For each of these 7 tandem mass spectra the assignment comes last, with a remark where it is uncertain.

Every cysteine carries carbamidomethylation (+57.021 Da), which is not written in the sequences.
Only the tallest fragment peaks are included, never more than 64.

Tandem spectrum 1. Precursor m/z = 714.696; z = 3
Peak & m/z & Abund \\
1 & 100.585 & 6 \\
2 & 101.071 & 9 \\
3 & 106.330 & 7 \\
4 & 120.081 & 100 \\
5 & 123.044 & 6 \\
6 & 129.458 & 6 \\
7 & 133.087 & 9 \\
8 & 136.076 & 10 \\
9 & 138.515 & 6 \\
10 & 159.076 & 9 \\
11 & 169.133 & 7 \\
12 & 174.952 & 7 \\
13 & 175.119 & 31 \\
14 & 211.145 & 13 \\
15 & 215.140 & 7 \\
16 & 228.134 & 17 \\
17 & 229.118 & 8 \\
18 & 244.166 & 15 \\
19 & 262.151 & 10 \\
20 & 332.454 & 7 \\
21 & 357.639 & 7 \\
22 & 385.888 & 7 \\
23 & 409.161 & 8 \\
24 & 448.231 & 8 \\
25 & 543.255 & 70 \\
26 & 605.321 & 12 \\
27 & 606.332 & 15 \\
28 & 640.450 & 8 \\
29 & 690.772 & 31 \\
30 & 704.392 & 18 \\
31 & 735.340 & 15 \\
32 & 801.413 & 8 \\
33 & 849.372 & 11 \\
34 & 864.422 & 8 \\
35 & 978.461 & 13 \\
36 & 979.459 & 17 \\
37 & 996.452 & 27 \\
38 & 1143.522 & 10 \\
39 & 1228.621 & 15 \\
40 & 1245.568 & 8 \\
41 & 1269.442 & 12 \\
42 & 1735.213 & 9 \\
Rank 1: SAIDVSPLITFFNSEASWR selected as M+2
Estimated probability: 90%
Protein's organism: Trypanosoma brucei
Observed mass: 2141.066 Da (M+2 peak)
Peak identities:
Imm-F: 120.081
b2: 159.076
y1: 175.119
a3: 244.166
y3: 448.231
y6: 735.340
y8: 996.452
y9: 1143.522

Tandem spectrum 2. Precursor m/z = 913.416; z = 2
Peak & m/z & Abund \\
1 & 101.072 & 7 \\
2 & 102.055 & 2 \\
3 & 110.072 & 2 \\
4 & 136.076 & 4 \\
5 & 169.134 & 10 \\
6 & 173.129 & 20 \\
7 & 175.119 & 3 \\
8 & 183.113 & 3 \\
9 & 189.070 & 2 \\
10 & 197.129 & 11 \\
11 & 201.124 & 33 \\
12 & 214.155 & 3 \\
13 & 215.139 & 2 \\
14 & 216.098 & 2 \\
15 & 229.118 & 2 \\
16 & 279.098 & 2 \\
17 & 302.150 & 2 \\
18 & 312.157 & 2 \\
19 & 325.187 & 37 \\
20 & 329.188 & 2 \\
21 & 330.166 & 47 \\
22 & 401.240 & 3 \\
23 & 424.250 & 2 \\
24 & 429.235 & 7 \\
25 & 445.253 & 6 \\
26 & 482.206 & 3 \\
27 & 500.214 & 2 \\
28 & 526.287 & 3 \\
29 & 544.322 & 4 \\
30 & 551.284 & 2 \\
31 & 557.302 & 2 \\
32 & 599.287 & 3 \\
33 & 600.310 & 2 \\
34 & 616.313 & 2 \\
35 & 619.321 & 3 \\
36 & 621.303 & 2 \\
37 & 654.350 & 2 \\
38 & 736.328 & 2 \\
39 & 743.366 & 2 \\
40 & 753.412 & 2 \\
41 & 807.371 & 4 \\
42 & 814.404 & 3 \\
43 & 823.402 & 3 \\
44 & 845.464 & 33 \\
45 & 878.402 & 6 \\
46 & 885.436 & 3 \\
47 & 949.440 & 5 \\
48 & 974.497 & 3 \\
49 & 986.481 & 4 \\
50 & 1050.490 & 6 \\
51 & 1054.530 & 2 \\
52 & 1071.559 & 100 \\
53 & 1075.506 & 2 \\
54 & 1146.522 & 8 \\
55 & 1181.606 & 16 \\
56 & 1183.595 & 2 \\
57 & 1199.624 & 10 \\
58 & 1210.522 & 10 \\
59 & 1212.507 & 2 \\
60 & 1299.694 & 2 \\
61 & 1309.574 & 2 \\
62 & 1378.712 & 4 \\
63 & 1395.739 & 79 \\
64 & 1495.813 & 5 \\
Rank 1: GMLTNVCTAAADIN(deam)M(ox)AR
Estimated probability: 85%
Protein's organism: Trypanosoma brucei
Observed mass: 1824.817 Da
Peak identities:
y1: 175.119
b2: 189.070
b3: 302.150
b5-NH3: 500.214
y5-CH4SO: 557.302
b6-NH3: 599.287
b6: 616.313
y5: 621.303
y6: 736.328
y7-CH4SO: 743.366
y7: 807.371
y8-CH4SO: 814.404
y8: 878.402
y9: 949.440
y10: 1050.490
y11-CH4SO: 1146.522
y11: 1210.522
y12: 1309.574

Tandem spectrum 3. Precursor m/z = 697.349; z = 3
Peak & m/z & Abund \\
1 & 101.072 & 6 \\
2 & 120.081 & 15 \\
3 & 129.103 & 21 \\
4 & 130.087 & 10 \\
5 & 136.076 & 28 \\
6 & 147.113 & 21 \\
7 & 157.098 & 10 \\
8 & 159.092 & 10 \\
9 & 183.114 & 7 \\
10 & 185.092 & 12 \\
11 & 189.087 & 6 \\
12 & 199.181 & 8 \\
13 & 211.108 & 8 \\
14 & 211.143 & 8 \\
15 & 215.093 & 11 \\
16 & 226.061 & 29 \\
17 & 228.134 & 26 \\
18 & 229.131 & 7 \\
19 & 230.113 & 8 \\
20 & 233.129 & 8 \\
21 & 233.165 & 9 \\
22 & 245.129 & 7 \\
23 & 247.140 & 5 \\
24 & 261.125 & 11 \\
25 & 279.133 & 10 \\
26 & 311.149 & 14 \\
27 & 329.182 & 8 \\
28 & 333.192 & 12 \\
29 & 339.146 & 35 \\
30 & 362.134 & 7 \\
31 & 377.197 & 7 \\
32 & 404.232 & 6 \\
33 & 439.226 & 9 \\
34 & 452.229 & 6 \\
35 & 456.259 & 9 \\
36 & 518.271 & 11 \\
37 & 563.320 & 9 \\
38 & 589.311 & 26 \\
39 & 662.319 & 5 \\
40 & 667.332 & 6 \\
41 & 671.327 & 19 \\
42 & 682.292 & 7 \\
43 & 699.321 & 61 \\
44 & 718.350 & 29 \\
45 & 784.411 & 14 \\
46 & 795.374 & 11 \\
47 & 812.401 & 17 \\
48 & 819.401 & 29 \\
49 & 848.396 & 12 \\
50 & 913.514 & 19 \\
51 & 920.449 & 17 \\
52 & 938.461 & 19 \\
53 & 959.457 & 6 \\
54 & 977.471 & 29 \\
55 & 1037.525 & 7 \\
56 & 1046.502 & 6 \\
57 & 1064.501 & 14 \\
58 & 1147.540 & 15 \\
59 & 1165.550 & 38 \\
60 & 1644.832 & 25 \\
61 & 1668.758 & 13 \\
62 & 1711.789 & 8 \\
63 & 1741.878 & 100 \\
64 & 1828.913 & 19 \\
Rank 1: YPSPPTIEEVKEINDAMR selected as M+1
Estimated probability: 65%
Observed mass: 2089.025 Da (M+1 peak)
Peak identities:
Imm-Y: 136.076
a2: 233.129
b2: 261.125
y3: 377.197
y11(2+): 667.332
y7: 848.396
y8-NH3: 959.457
y14: 1644.832
y15: 1741.878
y16: 1828.913

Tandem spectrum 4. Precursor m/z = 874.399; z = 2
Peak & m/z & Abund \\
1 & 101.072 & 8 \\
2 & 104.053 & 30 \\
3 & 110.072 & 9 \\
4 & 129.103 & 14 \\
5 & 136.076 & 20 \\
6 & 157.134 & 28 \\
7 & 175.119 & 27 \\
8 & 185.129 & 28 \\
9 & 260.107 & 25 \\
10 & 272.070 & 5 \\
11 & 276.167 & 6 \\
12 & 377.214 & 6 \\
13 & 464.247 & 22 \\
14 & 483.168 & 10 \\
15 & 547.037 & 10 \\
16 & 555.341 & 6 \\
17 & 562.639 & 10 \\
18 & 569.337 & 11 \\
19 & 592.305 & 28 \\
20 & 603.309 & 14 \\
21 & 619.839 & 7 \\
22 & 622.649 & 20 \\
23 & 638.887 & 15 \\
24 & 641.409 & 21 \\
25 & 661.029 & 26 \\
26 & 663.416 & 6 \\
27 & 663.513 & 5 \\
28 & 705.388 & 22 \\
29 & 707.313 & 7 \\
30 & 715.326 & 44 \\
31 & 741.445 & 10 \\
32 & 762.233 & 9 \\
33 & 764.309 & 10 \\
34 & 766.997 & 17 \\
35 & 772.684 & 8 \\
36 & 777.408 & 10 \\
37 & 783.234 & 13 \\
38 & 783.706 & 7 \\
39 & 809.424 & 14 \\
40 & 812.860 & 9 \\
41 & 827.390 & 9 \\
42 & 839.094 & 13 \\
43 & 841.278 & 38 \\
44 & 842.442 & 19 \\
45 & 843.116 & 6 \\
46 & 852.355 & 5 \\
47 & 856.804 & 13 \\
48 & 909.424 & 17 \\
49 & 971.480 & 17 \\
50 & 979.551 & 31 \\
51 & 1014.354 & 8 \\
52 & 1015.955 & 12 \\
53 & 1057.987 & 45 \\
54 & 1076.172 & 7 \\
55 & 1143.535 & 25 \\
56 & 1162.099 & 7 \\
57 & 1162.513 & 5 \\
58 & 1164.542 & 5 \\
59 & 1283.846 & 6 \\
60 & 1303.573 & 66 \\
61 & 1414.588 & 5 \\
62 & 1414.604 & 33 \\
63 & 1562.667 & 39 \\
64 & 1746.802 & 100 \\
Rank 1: ALMQCGDEHLQSTTR selected as M+1
Estimated probability: 99%
Protein's organism: Trypanosoma brucei
Observed mass: 1746.783 Da (M+1 peak)
Peak identities:
Imm-Q: 101.072
Imm-M: 104.053
Imm-H: 110.072
a2: 157.134
y1: 175.119
b2: 185.129
y2: 276.167
y3: 377.214
y4: 464.247
y5: 592.305
y6: 705.388
y12-H2O(2+): 707.313
y7: 842.442
y10: 1143.535
y11: 1303.573
y12-NH3: 1414.604
y13: 1562.667

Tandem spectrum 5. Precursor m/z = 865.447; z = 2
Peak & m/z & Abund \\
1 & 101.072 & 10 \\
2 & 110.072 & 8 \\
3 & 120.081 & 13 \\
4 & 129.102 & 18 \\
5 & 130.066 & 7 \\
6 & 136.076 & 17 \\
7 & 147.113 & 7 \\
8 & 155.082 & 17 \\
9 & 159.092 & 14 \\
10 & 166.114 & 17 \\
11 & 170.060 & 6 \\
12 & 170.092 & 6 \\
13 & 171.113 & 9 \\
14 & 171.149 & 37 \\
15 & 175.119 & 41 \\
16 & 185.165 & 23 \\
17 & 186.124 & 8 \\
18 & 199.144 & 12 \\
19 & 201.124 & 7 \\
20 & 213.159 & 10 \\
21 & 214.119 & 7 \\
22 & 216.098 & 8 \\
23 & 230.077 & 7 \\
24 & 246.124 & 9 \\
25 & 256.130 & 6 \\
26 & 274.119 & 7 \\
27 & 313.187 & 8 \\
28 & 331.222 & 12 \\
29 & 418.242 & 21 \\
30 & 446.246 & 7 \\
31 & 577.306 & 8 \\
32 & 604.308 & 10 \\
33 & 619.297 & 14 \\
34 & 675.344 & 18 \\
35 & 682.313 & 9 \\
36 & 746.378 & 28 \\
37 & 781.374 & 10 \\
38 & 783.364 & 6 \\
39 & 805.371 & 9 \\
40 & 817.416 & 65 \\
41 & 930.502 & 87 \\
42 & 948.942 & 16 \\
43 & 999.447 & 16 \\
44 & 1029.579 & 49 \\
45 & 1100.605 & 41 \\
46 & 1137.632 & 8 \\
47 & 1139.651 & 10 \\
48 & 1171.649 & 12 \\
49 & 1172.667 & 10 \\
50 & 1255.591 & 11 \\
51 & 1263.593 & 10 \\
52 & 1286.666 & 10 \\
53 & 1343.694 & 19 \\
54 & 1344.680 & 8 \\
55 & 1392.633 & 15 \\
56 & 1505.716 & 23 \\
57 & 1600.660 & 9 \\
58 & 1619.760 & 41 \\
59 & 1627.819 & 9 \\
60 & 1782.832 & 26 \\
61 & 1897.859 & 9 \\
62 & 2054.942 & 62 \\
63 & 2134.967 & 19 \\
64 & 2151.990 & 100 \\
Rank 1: LGSQGDAAVIAAAADATAR selected as M+1
Estimated probability: 99%
Protein's organism: Trypanosoma brucei
Observed mass: 1728.879 Da (M+1 peak)
Peak identities:
Imm-Q: 101.072
b2: 171.113
y1: 175.119
internal AAA: 214.119
y4: 418.242
y6: 604.308
y7: 675.344
b8-H2O: 682.313
y8: 746.378
b9-H2O: 781.374
y9: 817.416
y10: 930.502
y11: 1029.579
y12: 1100.605
y13: 1171.649
y14: 1286.666
y15: 1343.694

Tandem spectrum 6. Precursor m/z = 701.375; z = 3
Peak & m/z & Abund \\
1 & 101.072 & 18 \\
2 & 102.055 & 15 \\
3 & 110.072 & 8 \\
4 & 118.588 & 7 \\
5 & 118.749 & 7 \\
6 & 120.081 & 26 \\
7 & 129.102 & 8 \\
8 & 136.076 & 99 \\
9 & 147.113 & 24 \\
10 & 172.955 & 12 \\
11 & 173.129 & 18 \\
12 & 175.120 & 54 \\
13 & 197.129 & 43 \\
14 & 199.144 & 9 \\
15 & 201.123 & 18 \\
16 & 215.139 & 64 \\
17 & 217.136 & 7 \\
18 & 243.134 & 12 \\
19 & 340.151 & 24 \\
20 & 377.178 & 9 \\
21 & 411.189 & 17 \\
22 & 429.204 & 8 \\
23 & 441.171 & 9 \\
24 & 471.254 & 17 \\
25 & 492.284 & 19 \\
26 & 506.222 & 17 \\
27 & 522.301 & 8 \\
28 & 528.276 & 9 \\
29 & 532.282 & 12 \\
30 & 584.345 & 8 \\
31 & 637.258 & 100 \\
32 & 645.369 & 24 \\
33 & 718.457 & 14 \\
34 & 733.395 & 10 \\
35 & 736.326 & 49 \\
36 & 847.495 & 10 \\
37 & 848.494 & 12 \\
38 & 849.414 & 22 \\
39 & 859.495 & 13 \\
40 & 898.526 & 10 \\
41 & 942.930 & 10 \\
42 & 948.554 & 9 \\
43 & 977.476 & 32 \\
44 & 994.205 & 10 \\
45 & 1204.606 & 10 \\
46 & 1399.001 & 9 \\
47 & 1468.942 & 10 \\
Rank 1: LTNAALLEAVQQLVMESDR selected as M+1
Estimated probability: 90%
Protein's organism: Trypanosoma brucei
Observed mass: 2101.103 Da (M+1 peak)
Peak identities:
Imm-Q: 101.072
Imm-E: 102.055
y1: 175.120
b2-H2O: 197.129
b2: 215.139
internal LE: 243.134
y3: 377.178
b5: 471.254
y4: 506.222
b6: 584.345
y5: 637.258
y6: 736.326
y7: 849.414
y8: 977.476
y10: 1204.606

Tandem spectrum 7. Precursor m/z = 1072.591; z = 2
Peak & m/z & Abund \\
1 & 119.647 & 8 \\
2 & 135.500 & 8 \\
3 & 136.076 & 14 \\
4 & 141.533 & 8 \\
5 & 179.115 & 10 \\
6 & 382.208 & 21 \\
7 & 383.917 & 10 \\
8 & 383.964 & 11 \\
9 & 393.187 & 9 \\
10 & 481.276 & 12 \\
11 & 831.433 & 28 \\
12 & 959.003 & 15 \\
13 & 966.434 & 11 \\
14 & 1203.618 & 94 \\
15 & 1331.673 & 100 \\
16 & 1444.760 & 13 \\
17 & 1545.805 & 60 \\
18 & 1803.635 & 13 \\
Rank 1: IAQSVVTIQGTTLGSLAQAER selected as M+1
Estimated probability: 90%
Protein's organism: Trypanosoma brucei
Observed mass: 2143.167 Da (M+1 peak)
Peak identities:
b4-H2O: 382.208
y12: 1203.618
y13: 1331.673
y14: 1444.760
y15: 1545.805

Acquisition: Sampled organism(s): Trypanosoma brucei. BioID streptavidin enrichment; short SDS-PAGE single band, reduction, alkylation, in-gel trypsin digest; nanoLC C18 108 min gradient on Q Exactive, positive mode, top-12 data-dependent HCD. Digestion: trypsin. The spectra were recorded on Q Exactive. Where isotope peaks gave a fragment's charge, it was converted to its singly charged m/z.